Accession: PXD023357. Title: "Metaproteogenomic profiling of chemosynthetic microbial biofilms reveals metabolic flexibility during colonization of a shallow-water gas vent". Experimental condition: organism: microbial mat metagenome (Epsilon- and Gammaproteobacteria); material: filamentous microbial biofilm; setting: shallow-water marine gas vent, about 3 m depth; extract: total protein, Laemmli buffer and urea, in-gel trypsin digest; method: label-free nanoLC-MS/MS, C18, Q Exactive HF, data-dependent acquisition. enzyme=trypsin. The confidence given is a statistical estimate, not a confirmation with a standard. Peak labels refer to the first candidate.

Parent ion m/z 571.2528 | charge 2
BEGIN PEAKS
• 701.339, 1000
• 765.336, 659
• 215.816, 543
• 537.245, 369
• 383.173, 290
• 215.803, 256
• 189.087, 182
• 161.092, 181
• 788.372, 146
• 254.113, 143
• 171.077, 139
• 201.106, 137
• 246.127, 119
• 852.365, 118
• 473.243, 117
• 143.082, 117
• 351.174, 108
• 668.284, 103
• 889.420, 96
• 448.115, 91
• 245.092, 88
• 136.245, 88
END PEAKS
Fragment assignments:
537.245,y5
668.284,y6 +M
765.336,y7 +P
383.173,y7(2+)
852.365,y8 +S
189.087,b2 +TS
473.243,y5-CH4SO
701.339,y7-CH4SO
351.174,y7-CH4SO(2+)
788.372,y8-CH4SO
889.420,y9-CH4SO
171.077,b2-H2O
161.092,a2
What it could be:
1) TSTSPMGGTM(ox)R (probable)
Modified residues: oxidation on M10
Theoretical neutral mass: 1140.4903 Da
Bond coverage: 5 of 10
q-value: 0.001
Observed mass: 1140.491 Da